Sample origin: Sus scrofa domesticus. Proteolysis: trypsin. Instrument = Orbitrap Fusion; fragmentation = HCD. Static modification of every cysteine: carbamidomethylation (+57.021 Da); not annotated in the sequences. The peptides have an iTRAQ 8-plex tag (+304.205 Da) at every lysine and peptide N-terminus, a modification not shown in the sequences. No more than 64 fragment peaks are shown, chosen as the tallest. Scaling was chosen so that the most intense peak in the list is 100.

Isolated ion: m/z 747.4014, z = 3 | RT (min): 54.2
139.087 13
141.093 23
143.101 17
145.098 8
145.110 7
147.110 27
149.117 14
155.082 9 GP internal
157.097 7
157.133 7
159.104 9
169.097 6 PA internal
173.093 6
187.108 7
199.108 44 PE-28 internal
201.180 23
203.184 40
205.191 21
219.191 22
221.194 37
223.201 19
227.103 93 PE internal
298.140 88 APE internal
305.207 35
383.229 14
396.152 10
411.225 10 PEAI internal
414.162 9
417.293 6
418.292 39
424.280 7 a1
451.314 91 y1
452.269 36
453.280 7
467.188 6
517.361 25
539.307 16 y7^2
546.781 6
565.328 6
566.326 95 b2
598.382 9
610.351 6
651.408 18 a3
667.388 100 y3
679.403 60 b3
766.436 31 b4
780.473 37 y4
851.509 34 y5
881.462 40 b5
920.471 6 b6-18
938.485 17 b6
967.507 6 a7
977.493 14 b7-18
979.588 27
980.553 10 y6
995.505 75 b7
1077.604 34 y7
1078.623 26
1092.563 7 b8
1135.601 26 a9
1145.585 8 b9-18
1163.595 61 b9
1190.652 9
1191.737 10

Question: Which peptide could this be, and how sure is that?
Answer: FNISN[Deamidated]GGPAPEAITDK
Probability: 0.99

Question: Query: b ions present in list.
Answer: b2, b3, b4, b5, b6, b7, b8 and b9.

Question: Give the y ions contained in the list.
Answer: y1, y3, y4, y5, y6 and y7.

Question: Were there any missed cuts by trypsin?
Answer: There are none.